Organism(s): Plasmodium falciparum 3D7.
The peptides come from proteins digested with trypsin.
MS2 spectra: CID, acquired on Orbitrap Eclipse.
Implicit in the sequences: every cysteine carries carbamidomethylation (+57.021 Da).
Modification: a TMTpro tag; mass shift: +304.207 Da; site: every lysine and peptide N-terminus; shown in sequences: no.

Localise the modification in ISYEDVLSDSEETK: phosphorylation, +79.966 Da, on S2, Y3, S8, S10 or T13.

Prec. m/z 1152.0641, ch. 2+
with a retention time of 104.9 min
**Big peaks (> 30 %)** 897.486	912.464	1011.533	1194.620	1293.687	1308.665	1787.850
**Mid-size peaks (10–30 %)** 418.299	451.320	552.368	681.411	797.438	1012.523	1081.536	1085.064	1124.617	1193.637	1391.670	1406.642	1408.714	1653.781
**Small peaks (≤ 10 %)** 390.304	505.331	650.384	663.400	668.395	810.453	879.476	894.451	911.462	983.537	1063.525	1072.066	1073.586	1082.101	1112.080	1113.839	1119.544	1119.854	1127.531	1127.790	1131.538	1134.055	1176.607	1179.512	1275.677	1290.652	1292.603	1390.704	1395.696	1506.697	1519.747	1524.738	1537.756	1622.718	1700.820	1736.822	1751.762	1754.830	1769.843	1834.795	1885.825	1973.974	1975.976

The modification lies on S8, hence ISYEDVLS(+79.97)DSEETK. Modification at S8 explains y5 at 897.486 and b9 at 1406.642; modification at S10 does not. ion(s): b5 at 912.464, b6 at 1011.533 and b7 at 1124.617 | fits: S8 | does not fit: Y3. y2 at 552.368, y5 at 897.486 and b9 at 1406.642 can be explained by S8 but not by T13.

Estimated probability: 0.99
Peak identities:
* 390.30 = a1
* 418.30 = b1
* 451.32 = y1
* 505.33 = b2
* 552.37 = y2
* 650.38 = b3-H2O
* 663.40 = y3-H2O
* 668.40 = b3
* 681.41 = y3
* 797.44 = b4
* 810.45 = y4
* 879.48 = y5-H2O
* 894.45 = b5-H2O
* 897.49 = y5
* 912.46 = b5
* 983.54 = a6
* 1011.53 = b6
* 1081.54 = y7-H3PO4
* 1124.62 = b7
* 1179.51 = y7
* 1193.64 = b8-H3PO4
* 1194.62 = y8-H3PO4
* 1292.60 = y8
* 1293.69 = y9-H3PO4
* 1308.67 = b9-H3PO4
* 1391.67 = y9
* 1395.70 = b10-H3PO4
* 1406.64 = b9
* 1408.71 = y10-H3PO4
* 1506.70 = y10
* 1524.74 = b11-H3PO4
* 1537.76 = y11-H3PO4
* 1622.72 = b11
* 1653.78 = b12-H3PO4
* 1700.82 = y12-H3PO4
* 1751.76 = b12
* 1754.83 = b13-H3PO4
* 1787.85 = y13-H3PO4
* 1834.80 = b13-H2O
* 1885.83 = y13